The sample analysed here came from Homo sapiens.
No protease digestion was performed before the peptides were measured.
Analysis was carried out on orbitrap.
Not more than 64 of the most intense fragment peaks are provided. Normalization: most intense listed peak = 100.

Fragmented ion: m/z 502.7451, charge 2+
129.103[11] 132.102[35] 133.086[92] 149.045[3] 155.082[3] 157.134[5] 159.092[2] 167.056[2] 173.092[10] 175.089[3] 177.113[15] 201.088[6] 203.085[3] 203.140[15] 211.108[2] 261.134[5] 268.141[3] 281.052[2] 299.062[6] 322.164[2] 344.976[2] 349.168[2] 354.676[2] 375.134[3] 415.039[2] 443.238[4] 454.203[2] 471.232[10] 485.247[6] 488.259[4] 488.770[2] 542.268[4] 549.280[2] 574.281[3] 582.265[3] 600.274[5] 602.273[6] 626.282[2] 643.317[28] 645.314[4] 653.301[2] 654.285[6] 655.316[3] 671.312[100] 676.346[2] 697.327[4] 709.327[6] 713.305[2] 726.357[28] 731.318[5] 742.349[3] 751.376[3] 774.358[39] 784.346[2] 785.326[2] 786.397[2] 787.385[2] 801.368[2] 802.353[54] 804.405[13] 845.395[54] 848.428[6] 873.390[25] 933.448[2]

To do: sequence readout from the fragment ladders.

Precursor m/z 502.7451 at 2+ works out to 1003.476 Da neutral mass.

y ions, from the C-terminus, starting at water plus a proton (19.018):
y1 132.102: +113.084 = L/I
y2 203.140: +71.038 = A
y ion 676.346: +473.206 = an unassigned stretch
y ion 804.405: +128.059 = Q
y ion 933.448: +129.043 = E
From the last y ion to the intact peptide (MH+): 71.03 = A

b ladder as read from the N-terminus, with a proton (1.007) as the base:
b2 201.088: +200.081 = a gap that may be A + E, or C + P (this step gives no order)
b4 485.247: +284.159 = a gap that may be Q + R (this step gives no order)
b5 542.268: +57.021 = G
b6 671.312: +129.044 = E
b7 802.353: +131.041 = M
b8 873.390: +71.037 = A
Spacing between the final b ion and MH+ minus water: 113.08 = L/I

The complement of y 676.346 lies 156.10 from b 485.247: R

The match is AEQRGEMAL (calculated mass 1003.476 Da). The masses do not tell L from I, so that choice is not read from the ladders.

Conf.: very strong, 99%
What each peak is: y1 (132.10) | y2 (203.14) | y6 (676.35) | y7 (804.41) | y8 (933.45) | b2 (201.09) | b4 (485.25) | b5 (542.27) | b6 (671.31) | b7 (802.35) | b8 (873.39) | y7-H2O (786.40) | y7-NH3 (787.39) | b6-H2O (653.30) | b6-NH3 (654.29) | b7-H2O (784.35) | b7-NH3 (785.33) | a2 (173.09) | a6 (643.32) | a7 (774.36) | a8 (845.40) | internal MA-CO (175.09) | internal MA (203.09) | internal EQRG (471.23)